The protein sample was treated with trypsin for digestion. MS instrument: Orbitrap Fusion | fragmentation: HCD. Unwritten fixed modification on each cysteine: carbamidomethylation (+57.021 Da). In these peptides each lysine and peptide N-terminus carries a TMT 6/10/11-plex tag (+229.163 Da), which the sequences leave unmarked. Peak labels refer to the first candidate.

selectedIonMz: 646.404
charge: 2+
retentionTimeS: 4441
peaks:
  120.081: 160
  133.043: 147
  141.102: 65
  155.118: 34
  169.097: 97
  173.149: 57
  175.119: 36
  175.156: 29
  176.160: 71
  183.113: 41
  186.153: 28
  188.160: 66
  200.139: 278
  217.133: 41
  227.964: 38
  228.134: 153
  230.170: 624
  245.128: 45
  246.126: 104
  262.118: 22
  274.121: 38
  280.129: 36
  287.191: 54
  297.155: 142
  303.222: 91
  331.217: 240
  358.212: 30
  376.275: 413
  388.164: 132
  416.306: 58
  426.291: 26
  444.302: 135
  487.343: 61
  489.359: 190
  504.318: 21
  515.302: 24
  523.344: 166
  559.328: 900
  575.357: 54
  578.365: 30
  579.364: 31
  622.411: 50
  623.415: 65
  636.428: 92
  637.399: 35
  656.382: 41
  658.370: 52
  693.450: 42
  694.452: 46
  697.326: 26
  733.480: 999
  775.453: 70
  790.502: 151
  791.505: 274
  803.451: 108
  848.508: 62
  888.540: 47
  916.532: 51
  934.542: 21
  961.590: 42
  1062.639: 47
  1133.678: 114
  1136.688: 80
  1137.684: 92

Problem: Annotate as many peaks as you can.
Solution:
376.28,y1 +K
489.36,y2 +L
636.43,y3 +F
733.48,y4 +P
848.51,y5 +D
961.59,y6 +L
331.22,b1 +T
444.30,b2 +L
559.33,b3 +D
656.38,b4 +P
803.45,b5 +F
916.53,b6 +L
426.29,b2-H2O
303.22,a1
416.31,a2
775.45,a5
888.54,a6
637.40,prec-H2O²⁺
217.13,int. PF-CO
245.13,int. PF
358.21,int. PFL
120.08,Imm-F
230.17,cleaved tag

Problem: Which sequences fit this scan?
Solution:
  TLDPFLK, probability 99%

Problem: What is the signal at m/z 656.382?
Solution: Assignment for m/z 656.382: b4, i.e. the first 4 residues (TLDP), charge 1+.

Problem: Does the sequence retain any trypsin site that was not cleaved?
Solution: None present.

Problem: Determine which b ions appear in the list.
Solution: b1, b2, b3, b4, b5 and b6.

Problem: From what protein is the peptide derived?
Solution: RE65032p (Q6AWP5), residues 310 to 316; the same sequence is also encoded elsewhere (other genes: 1).